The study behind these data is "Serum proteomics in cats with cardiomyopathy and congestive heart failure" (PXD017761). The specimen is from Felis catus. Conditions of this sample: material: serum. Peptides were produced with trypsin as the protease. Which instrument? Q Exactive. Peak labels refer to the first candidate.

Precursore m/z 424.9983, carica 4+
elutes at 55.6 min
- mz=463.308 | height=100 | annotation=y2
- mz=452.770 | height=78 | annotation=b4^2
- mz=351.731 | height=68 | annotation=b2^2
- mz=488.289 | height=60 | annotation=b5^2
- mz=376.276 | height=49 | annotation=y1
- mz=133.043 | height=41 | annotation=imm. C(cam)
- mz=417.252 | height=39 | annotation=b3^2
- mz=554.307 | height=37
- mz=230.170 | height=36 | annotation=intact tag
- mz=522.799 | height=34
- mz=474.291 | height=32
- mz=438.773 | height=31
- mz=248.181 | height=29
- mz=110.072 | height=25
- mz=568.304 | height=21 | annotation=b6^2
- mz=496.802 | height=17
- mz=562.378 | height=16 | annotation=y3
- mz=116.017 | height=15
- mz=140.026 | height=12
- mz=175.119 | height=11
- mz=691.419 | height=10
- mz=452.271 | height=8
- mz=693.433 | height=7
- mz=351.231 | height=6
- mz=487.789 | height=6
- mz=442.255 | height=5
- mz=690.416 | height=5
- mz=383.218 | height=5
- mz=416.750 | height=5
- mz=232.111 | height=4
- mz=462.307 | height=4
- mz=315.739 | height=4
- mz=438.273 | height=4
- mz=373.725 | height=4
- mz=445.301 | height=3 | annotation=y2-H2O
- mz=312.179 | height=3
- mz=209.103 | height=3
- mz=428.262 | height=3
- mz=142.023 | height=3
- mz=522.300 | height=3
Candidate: [TMT6plex]-K[TMT6plex]DMAAC[Carbamidomethyl]VSK[TMT6plex]
Probability correct: 99%
Alternative assignments: n/a
Molecular formula: C64[13C]12H132N15[15N]3O20S2
Error: +1.2 ppm
Matched intensity: 60%
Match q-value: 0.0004
Organism: Felis catus
Measured neutral mass: 1695.964 Da
Order taken from the database: K1-D2